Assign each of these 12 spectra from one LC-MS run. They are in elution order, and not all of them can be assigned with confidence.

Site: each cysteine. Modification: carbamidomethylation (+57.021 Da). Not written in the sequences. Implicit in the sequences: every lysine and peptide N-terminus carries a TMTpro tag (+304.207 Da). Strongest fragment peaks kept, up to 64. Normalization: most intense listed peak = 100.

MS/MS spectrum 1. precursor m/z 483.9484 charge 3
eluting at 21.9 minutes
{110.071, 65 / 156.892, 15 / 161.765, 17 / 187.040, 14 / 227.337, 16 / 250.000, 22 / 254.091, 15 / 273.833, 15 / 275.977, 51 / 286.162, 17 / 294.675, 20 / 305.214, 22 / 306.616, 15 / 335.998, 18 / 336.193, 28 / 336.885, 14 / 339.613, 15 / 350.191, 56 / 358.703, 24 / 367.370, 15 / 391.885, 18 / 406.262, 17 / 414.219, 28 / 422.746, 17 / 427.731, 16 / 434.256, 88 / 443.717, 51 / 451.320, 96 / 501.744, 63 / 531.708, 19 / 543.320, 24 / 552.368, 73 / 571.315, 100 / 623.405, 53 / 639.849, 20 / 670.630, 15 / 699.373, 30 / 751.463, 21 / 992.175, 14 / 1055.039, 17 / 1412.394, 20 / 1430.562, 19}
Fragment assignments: 110.07 [imm H] | 286.16 [b2²⁺] | 305.21 [tag ion] | 350.19 [b3²⁺] | 406.26 [a1] | 414.22 [b4²⁺] | 434.26 [b1] | 451.32 [y1] | 543.32 [a2] | 552.37 [y2] | 571.32 [b2] | 623.41 [y3] | 699.37 [b3] | 751.46 [y4]
Match: EHQQATK (confidence 99%)
Mods: only the fixed ones | Calculated monoisotopic mass: 1448.8233 Da | Matched intensity: 53% | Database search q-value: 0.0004 | Source protein: Ubiquitin carboxyl-terminal hydrolase 15 (Usp15, Q9R085) | Measured neutral mass: 1448.823 Da

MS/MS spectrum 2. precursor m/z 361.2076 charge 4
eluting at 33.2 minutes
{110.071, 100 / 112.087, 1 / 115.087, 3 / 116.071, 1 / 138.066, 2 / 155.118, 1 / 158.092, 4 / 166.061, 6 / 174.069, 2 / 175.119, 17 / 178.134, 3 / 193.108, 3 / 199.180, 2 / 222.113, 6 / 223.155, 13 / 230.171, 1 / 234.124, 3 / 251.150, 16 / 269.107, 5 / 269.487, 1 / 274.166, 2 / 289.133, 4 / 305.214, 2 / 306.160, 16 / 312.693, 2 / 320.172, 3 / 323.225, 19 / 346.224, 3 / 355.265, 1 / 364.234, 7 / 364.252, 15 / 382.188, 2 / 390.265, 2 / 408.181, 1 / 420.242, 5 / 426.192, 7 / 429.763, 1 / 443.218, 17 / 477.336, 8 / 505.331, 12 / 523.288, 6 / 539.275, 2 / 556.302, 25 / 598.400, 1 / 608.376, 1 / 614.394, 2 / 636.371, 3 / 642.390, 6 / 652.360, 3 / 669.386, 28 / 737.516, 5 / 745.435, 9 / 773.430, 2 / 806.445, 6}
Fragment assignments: 110.07 [imm H] | 112.09 [imm R-NH3] | 158.09 [y1-NH3] | 175.12 [y1] | 222.11 [y3²⁺] | 223.16 [internal-IH-CO] | 251.15 [internal-IH] | 269.11 [internal-HM] | 269.49 [y6³⁺] | 289.13 [y2-NH3] | 305.21 [tag ion] | 306.16 [y2] | 364.23 [internal-IHL] | 382.19 [internal-IHM] | 426.19 [y3-NH3] | 443.22 [y3] | 523.29 [b2] | 539.28 [y4-NH3] | 556.30 [y4] | 608.38 [a3] | 636.37 [b3] | 652.36 [y5-NH3] | 669.39 [y5] | 745.44 [a4] | 773.43 [b4] | 806.45 [y6]
Match: MSIHLIHMR (confidence 50%); MSLHLIHMR (confidence 50%)
The I/L forms fit the peaks equally well.
Measured neutral mass: 1440.801 Da

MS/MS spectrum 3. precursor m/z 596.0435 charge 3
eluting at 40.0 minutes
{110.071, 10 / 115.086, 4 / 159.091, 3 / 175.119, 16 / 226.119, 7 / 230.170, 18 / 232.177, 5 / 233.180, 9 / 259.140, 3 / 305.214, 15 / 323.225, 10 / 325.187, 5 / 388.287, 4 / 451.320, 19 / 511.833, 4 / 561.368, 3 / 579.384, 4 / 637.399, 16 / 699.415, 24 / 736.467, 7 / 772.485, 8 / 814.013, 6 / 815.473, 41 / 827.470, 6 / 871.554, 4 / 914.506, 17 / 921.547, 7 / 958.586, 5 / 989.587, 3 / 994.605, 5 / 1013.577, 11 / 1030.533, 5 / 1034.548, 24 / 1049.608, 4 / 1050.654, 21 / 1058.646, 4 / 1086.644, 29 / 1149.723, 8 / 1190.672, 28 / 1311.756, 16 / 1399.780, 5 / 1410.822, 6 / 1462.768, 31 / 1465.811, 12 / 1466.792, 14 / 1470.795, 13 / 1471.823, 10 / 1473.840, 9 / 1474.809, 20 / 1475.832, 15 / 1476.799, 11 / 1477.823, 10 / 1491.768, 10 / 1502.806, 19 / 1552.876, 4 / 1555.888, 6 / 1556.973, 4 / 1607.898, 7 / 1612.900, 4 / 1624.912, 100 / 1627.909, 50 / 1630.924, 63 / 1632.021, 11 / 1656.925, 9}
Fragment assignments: 159.09 [imm W] | 305.21 [tag ion] | 451.32 [y1] | 637.40 [y2] | 736.47 [y3] | 921.55 [y5] | 1049.61 [y6] | 1050.65 [b4] | 1149.72 [b5]
Match: KQGQVWK (confidence 90%)
Mods: only the fixed ones | Calculated monoisotopic mass: 1785.1083 Da | Matched intensity: 11% | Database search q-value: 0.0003 | Source protein: Nck-associated protein 1 (Nckap1, A0A8I5ZSX9) | Measured neutral mass: 1785.109 Da

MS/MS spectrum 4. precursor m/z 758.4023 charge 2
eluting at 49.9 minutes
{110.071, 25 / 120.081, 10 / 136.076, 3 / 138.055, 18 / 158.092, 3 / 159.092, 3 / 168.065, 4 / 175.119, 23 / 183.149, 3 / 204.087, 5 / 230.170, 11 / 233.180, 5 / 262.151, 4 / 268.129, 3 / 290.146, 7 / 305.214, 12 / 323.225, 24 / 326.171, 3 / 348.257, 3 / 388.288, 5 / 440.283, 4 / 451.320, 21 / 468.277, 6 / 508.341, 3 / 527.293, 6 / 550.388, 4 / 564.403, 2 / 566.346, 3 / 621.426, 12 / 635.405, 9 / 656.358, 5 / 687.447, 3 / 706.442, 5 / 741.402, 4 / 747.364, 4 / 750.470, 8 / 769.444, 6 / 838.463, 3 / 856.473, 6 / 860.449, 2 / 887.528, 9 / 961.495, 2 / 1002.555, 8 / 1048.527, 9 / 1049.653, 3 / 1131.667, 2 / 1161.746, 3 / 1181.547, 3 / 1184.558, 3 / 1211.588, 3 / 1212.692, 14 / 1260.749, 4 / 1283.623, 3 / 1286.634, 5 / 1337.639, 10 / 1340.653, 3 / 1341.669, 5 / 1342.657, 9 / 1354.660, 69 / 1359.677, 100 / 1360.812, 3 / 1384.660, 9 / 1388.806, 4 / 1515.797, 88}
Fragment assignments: 136.08 [imm Y] | 158.09 [y1-NH3] | 175.12 [y1] | 290.15 [y2] | 305.21 [tag ion] | 440.28 [a1] | 468.28 [b1] | 656.36 [b3] | 747.36 [y6] | 769.44 [b4] | 838.46 [b5-H2O] | 856.47 [b5] | 860.45 [y7] | 961.50 [y8] | 1048.53 [y9] | 1515.80 [p]
Match: YSTISLQEDR (confidence 90%)
Mods: only the fixed ones | Calculated monoisotopic mass: 1514.7901 Da | Matched intensity: 28% | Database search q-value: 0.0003 | Source protein: Hyccin PI4KA lipid kinase complex subunit 2 (Hycc2, A0ABK0LQQ4) | Measured neutral mass: 1514.790 Da

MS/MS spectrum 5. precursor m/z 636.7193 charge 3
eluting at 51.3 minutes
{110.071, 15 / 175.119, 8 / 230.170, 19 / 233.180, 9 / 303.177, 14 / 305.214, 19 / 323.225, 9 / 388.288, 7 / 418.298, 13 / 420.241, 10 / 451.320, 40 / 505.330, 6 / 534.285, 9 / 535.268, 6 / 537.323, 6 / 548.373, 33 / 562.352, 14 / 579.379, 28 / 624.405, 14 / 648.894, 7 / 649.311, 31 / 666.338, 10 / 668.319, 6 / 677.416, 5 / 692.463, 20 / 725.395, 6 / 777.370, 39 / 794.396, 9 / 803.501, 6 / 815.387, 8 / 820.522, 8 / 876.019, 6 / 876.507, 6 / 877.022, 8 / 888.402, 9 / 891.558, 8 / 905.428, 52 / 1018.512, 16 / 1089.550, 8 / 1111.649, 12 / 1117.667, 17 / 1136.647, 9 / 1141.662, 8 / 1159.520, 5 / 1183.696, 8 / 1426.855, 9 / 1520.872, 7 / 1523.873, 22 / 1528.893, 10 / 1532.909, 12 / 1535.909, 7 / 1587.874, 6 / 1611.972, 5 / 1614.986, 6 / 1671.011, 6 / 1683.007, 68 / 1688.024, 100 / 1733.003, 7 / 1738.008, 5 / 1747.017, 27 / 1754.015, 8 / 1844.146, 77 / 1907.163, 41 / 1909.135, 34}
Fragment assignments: 305.21 [tag ion] | 418.30 [b1] | 451.32 [y1] | 505.33 [b2] | 548.37 [y2] | 624.41 [a3] | 677.42 [y3] | 1426.86 [y7-CH4SO]
Match: LSFM(+15.99)KEPK (confidence 90%)
Mods: oxidation on M4 | Calculated monoisotopic mass: 1907.1372 Da | Matched intensity: 13% | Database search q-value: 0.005 | Measured neutral mass: 1907.136 Da

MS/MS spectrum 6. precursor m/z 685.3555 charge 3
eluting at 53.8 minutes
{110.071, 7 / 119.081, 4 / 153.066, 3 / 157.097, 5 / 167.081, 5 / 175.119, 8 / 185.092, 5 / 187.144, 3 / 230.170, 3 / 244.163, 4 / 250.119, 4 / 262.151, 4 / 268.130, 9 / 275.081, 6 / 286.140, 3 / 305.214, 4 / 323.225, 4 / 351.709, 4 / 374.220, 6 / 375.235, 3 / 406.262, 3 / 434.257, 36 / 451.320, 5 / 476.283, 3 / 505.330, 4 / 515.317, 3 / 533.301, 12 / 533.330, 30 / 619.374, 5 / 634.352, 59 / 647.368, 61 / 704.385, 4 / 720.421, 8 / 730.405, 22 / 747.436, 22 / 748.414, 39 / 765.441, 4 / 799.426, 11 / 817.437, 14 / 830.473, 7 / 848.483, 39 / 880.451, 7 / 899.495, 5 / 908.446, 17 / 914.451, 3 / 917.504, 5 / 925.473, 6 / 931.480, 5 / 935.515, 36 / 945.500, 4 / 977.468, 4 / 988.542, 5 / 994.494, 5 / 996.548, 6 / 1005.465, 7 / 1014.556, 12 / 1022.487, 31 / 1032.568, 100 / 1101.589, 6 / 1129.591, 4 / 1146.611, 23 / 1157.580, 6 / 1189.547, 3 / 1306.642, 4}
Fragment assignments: 157.10 [internal-PS-CO] | 167.08 [internal-PS-H2O] | 175.12 [y1] | 185.09 [internal-PS] | 262.15 [y2] | 268.13 [internal-PST-H2O] | 275.08 [internal-CN] | 286.14 [internal-PST] | 305.21 [tag ion] | 374.22 [y7²⁺] | 375.24 [y3] | 406.26 [a1] | 434.26 [b1] | 476.28 [y4] | 505.33 [a2] | 515.32 [b2-H2O] | 533.30 [y5] | 533.33 [b2] | 619.37 [a3] | 634.35 [y6] | 647.37 [b3] | 720.42 [a4] | 730.41 [b4-H2O] | 747.44 [y7] | 748.41 [b4] | 830.47 [y8-H2O] | 848.48 [y8] | 880.45 [a5] | 908.45 [b5] | 917.50 [y9-H2O] | 935.52 [y9] | 994.49 [a6] | 1005.47 [b6-NH3] | 1014.56 [y10-H2O] | 1022.49 [b6] | 1032.57 [y10] | 1129.59 [y11-NH3] | 1146.61 [y11] | 1189.55 [b8-NH3] | 1306.64 [y12]
Match: EVNTCNPSTITGTLSR (confidence 99%)
Mods: only the fixed ones | Calculated monoisotopic mass: 2053.0435 Da | Matched intensity: 84% | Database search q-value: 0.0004 | Source protein: Adhesion G protein-coupled receptor B2 (Adgrb2, D3ZN99) | Measured neutral mass: 2053.045 Da

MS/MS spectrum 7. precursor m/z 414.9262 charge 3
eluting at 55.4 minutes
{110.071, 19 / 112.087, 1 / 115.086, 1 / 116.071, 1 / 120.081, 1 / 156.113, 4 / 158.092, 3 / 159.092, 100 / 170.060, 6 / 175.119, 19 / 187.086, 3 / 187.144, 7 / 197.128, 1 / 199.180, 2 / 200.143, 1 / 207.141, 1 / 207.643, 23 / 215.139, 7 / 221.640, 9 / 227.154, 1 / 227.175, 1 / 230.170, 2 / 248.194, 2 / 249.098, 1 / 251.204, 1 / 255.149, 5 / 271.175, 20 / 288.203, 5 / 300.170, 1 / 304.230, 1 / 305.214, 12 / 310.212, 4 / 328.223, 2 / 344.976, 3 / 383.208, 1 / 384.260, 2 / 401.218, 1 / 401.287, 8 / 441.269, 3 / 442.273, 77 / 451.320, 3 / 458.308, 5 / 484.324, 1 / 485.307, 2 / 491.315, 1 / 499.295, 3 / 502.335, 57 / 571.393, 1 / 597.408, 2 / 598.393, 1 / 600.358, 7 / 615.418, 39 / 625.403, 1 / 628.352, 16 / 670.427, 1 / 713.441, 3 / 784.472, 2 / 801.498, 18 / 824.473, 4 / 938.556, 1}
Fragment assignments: 110.07 [imm H] | 112.09 [imm R-NH3] | 158.09 [y1-NH3] | 159.09 [imm W] | 175.12 [y1] | 187.14 [internal-IT-CO] | 197.13 [internal-IT-H2O] | 199.18 [internal-II-CO] | 215.14 [internal-IT] | 221.64 [b1²⁺] | 227.18 [internal-II] | 271.18 [y2-NH3] | 288.20 [y2] | 300.17 [internal-WI] | 305.21 [tag ion] | 310.21 [internal-ITI-H2O] | 328.22 [internal-ITI] | 383.21 [internal-WIT-H2O] | 384.26 [y3-NH3] | 401.22 [internal-WIT] | 401.29 [y3] | 442.27 [b1] | 484.32 [y4-H2O] | 485.31 [y4-NH3] | 502.34 [y4] | 597.41 [y5-H2O] | 598.39 [y5-NH3] | 600.36 [a2] | 615.42 [y5] | 628.35 [b2] | 713.44 [a3] | 784.47 [y6-NH3] | 801.50 [y6] | 824.47 [b4-H2O]
Match: HWITIIR (confidence 99%)
Mods: only the fixed ones | Calculated monoisotopic mass: 1241.7569 Da | Matched intensity: 85% | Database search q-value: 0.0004 | Source protein: Microtubule-actin cross-linking factor 1 (Macf1, D3ZHV2) | Measured neutral mass: 1241.757 Da

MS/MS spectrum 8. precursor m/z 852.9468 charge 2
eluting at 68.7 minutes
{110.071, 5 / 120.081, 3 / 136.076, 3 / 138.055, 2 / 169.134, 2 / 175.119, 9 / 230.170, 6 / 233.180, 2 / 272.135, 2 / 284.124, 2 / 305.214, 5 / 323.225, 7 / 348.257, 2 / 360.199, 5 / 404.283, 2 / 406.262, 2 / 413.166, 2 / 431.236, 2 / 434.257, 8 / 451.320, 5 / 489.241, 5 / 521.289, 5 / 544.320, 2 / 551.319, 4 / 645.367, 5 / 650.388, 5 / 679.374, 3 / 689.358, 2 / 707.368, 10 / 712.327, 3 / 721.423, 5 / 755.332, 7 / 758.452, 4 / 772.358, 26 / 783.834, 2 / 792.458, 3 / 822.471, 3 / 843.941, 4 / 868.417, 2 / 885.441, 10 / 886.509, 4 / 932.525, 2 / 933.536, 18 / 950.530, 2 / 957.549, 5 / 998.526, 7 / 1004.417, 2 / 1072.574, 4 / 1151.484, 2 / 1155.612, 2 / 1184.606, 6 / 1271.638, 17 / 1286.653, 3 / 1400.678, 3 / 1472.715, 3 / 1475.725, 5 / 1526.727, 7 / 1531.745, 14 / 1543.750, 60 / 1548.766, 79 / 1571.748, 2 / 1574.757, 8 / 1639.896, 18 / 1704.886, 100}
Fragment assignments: 175.12 [y1] | 272.14 [y2-NH3] | 284.12 [internal-PGE] | 305.21 [tag ion] | 360.20 [y3] | 406.26 [a1] | 413.17 [internal-PGEE] | 434.26 [b1] | 489.24 [y4] | 521.29 [b2] | 679.37 [a3] | 689.36 [b3-H2O] | 707.37 [b3] | 755.33 [y7-NH3] | 772.36 [y7] | 843.94 [p-H2O²⁺] | 868.42 [y8-NH3] | 885.44 [y8] | 933.54 [b5] | 998.53 [y9] | 1184.61 [y10] | 1271.64 [y11] | 1704.89 [p]
Match: ESWLLPGEEANR (confidence 99%)
Mods: only the fixed ones | Calculated monoisotopic mass: 1703.8803 Da | Matched intensity: 46% | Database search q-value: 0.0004 | Source protein: G protein-coupled receptor associated sorting protein 2 (Gprasp2, D4A542) | Measured neutral mass: 1703.879 Da

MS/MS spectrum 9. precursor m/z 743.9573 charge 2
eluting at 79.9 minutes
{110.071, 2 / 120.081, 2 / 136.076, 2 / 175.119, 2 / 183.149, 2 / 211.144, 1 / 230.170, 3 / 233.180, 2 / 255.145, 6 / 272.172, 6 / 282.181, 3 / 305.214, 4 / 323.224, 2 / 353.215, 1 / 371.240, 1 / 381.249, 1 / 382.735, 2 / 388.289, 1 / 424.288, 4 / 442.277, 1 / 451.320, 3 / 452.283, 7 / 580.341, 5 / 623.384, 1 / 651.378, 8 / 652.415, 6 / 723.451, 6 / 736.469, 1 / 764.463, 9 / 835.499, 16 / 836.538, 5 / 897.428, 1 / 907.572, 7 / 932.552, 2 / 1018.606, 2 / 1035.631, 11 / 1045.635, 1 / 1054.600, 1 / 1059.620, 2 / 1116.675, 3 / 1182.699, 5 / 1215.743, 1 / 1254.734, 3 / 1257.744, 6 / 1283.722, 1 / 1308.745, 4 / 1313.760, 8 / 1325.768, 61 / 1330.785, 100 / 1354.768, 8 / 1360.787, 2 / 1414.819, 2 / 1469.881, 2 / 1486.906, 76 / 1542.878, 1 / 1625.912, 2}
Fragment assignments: 120.08 [imm F] | 175.12 [y1] | 255.15 [y2-NH3] | 272.17 [y2] | 282.18 [internal-IAP] | 305.21 [tag ion] | 353.22 [internal-AIAP] | 371.24 [y3] | 381.25 [internal-PLAV] | 424.29 [a1] | 442.28 [y4] | 452.28 [b1] | 580.34 [b2] | 623.38 [a3] | 651.38 [b3] | 652.42 [y6] | 723.45 [y7] | 736.47 [a4] | 764.46 [b4] | 835.50 [b5] | 836.54 [y8] | 907.57 [y9] | 932.55 [b6] | 1018.61 [y10-NH3] | 1035.63 [y10] | 1045.64 [b7] | 1116.68 [b8] | 1215.74 [b9] | 1486.91 [p]
Match: FQAIAPLAVPR (confidence 99%)
Mods: only the fixed ones | Calculated monoisotopic mass: 1485.8992 Da | Matched intensity: 47% | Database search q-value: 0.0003 | Source protein: Membrane-associated phosphatidylinositol transfer protein 1 (Pitpnm1, Q5U2N3) | Measured neutral mass: 1485.900 Da

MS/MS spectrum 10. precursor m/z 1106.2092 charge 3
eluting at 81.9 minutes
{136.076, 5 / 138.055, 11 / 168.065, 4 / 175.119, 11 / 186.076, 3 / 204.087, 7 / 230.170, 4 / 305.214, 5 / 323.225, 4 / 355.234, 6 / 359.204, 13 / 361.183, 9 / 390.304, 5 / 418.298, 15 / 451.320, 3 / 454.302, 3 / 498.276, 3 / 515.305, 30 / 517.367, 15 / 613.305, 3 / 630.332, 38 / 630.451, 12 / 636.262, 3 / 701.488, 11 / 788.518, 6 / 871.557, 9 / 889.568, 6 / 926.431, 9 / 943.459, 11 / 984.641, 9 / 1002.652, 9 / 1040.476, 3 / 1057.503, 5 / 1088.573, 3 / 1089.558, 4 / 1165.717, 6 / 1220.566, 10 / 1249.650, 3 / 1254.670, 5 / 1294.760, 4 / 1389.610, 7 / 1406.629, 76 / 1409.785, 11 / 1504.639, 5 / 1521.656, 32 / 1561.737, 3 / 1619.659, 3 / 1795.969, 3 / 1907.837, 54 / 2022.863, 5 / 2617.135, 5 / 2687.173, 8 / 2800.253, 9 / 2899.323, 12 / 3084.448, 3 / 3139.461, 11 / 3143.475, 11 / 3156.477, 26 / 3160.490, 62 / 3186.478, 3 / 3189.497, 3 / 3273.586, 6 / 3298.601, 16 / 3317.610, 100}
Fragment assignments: 136.08 [imm Y] | 175.12 [y1] | 305.21 [tag ion] | 359.20 [y3] | 390.30 [a1] | 418.30 [b1] | 498.28 [y4-NH3] | 515.31 [y4] | 517.37 [b2] | 613.31 [y5-NH3] | 630.33 [y5] | 630.45 [b3] | 701.49 [b4] | 788.52 [b5] | 871.56 [b6-H2O] | 889.57 [b6] | 926.43 [y8-NH3] | 943.46 [y8] | 984.64 [b7-H2O] | 1002.65 [b7] | 1040.48 [y9-NH3] | 1057.50 [y9] | 1165.72 [b8] | 1220.57 [y10] | 1294.76 [b9] | 1389.61 [y12-NH3] | 1406.63 [y12] | 1409.79 [b10] | 1504.64 [y13-NH3] | 1521.66 [y13] | 1619.66 [y14-NH3] | 1795.97 [b14] | 1907.84 [y17] | 2022.86 [y18] | 2687.17 [y24] | 2800.25 [y25] | 2899.32 [y26]
Match: LVIASTLYEDGTLDDGEYNPTDDRPSR (confidence 99%)
Mods: only the fixed ones | Calculated monoisotopic mass: 3315.6067 Da | Matched intensity: 60% | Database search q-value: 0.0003 | Source protein: RNA polymerase II, I and III subunit H (Polr2h, A0ABK0LLB2) | Measured neutral mass: 3315.606 Da

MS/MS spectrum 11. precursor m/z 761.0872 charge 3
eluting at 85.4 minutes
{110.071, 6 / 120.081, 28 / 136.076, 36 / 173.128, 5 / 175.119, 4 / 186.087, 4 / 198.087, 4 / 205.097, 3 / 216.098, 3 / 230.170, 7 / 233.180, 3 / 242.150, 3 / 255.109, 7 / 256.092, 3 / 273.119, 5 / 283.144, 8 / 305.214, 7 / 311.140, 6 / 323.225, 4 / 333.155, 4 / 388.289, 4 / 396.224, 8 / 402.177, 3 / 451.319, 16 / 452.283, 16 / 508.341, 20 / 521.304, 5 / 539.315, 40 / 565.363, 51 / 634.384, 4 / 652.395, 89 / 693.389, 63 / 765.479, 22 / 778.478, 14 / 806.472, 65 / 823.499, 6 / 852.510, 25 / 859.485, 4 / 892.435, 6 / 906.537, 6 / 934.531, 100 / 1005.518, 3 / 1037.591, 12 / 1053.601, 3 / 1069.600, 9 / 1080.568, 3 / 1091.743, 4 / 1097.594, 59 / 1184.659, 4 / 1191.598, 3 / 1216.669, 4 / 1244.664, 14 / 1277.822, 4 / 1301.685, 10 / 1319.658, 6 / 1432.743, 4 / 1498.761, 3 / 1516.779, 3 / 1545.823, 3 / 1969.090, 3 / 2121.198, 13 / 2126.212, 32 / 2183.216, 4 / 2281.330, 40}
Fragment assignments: 120.08 [imm F] | 136.08 [imm Y] | 186.09 [internal-GQ] | 198.09 [internal-QS-H2O] | 205.10 [internal-FG] | 216.10 [internal-QS] | 242.15 [internal-LQ] | 255.11 [internal-GQS-H2O] | 273.12 [internal-GQS] | 283.14 [internal-YF-CO] | 305.21 [tag ion] | 311.14 [internal-YF] | 333.16 [internal-FGQ] | 396.22 [internal-PGLQ] | 451.32 [y1] | 452.28 [b1] | 508.34 [y2] | 521.30 [b2-H2O] | 539.32 [b2] | 565.36 [y3] | 634.38 [y4-H2O] | 652.40 [y4] | 693.39 [b4] | 765.48 [y5] | 778.48 [a5] | 806.47 [b5] | 852.51 [y6] | 906.54 [a6] | 934.53 [b6] | 1037.59 [y8] | 1069.60 [a7] | 1080.57 [b7-NH3] | 1097.59 [b7] | 1184.66 [y9] | 1216.67 [a8] | 1244.66 [b8] | 1301.69 [b9] | 1498.76 [b11-H2O] | 1516.78 [b11]
Match: FSPGLQYFGQSLSGGK (confidence 99%)
Mods: only the fixed ones | Calculated monoisotopic mass: 2280.2400 Da | Matched intensity: 81% | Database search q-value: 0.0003 | Measured neutral mass: 2280.240 Da

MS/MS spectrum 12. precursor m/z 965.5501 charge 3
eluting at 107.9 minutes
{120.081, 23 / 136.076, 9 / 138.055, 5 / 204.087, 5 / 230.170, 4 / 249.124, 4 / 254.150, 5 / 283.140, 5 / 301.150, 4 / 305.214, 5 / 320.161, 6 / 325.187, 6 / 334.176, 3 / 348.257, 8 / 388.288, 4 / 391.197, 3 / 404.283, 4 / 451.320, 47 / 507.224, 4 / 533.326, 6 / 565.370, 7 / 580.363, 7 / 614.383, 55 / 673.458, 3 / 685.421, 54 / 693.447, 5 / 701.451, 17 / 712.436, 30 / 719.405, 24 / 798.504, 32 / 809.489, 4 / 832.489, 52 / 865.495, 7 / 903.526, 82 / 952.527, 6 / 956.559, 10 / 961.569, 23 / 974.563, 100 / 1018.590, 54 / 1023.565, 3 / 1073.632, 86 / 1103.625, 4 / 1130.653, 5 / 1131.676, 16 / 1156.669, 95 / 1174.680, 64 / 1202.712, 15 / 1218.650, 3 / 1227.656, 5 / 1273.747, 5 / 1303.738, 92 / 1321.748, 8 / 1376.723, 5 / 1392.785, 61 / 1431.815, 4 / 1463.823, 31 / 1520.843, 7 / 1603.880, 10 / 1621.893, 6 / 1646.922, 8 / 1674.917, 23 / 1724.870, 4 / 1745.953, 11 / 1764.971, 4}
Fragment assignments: 120.08 [imm F] | 136.08 [imm Y] | 249.12 [internal-TF] | 301.15 [internal-AAGT] | 305.21 [tag ion] | 320.16 [internal-TFA] | 334.18 [internal-LGY] | 391.20 [internal-TFAA] | 404.28 [b1] | 451.32 [y1] | 533.33 [b2] | 614.38 [y2] | 685.42 [y3] | 719.41 [b3] | 798.50 [y4] | 832.49 [b4] | 903.53 [b5] | 952.53 [y16-NH3²⁺] | 956.56 [b6-H2O] | 961.57 [y5] | 974.56 [b6] | 1018.59 [y6] | 1023.57 [y18-NH3²⁺] | 1073.63 [b7] | 1131.68 [y7] | 1156.67 [b8-H2O] | 1174.68 [b8] | 1202.71 [y8] | 1273.75 [y9] | 1303.74 [b9-H2O] | 1321.75 [b9] | 1392.79 [b10] | 1431.82 [y11] | 1463.82 [b11] | 1520.84 [b12] | 1603.88 [b13-H2O] | 1621.89 [b13] | 1674.92 [b14-H2O] | 1745.95 [b15-H2O]
Match: VEWIAAVTFAAGTAALGYLAYK (confidence 99%)
Mods: only the fixed ones | Calculated monoisotopic mass: 2893.6239 Da | Matched intensity: 88% | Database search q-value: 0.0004 | Source protein: CDGSH iron-sulfur domain-containing protein 1 (Cisd1, B0K020) | Measured neutral mass: 2893.628 Da

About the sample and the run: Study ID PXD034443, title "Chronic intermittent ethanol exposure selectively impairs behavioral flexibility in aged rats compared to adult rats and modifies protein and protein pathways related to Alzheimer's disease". The sample material stems from Rattus norvegicus. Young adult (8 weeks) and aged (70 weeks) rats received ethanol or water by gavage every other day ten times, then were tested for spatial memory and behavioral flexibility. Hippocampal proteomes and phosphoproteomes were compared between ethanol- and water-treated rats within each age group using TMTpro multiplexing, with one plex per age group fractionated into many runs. Sample details: material: hippocampus; time: young adult (8 weeks old at start); tmt mix: ethanol gavage and water gavage rats; fraction: 20. Protease used: trypsin. Acquired on Q Exactive HF.